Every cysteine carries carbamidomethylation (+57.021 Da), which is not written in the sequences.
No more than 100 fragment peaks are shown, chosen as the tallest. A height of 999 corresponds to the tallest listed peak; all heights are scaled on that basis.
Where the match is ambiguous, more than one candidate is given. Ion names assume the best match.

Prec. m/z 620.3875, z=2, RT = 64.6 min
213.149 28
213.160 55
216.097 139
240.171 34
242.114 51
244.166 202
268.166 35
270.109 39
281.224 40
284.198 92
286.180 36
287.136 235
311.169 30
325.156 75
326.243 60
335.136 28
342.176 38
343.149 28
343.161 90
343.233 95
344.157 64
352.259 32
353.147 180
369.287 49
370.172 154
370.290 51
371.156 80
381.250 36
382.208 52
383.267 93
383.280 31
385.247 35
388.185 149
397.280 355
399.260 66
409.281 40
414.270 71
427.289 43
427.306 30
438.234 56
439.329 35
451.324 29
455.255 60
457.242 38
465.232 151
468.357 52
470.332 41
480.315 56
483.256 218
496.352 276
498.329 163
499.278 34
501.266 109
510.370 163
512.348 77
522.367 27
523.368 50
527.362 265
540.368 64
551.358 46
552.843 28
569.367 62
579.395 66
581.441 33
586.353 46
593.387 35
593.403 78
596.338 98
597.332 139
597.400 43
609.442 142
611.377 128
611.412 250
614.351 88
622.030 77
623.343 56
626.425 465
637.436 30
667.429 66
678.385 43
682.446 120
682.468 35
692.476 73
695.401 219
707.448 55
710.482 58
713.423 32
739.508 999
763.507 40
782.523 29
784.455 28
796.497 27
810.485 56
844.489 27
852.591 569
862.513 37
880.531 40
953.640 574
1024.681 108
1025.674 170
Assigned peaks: 244.166 = y2 +PK, 343.233 = y3 +V, 414.270 = y4 +A, 527.362 = y5 +I, 626.425 = y6 +V, 739.508 = y7 +L, 852.591 = y8 +I, 953.640 = y9 +T, 1024.681 = y10 +A, 216.097 = b2 +TN, 287.136 = b3 +A, 388.185 = b4 +T, 501.266 = b5 +I, 614.351 = b6 +L, 713.423 = b7 +V, 270.109 = b3-NH3, 370.172 = b4-H2O, 371.156 = b4-NH3, 483.256 = b5-H2O, 596.338 = b6-H2O, 597.332 = b6-NH3, 695.401 = b7-H2O, 586.353 = a6, 611.377 = prec-H2O++, 213.160 = int. LV, 268.166 = int. AVP, 284.198 = int. VIA, 326.243 = int. ILV, 381.250 = int. IAVP, 383.267 = int. VIAV, 397.280 = int. LVIA, 399.260 = int. ATIL, 427.289 = int. TILV, 439.329 = int. ILVI
Ranking:
1. TNATILVIAVPK (firm)
PTMs: none | Theoretical neutral mass: 1238.7598 Da | Explained intensity: 59% | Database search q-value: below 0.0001

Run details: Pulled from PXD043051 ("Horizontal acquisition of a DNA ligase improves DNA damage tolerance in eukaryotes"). The sample comes from Adineta vaga. Proteins were proteolysed with trypsin. The peptides were measured on timsTOF Pro.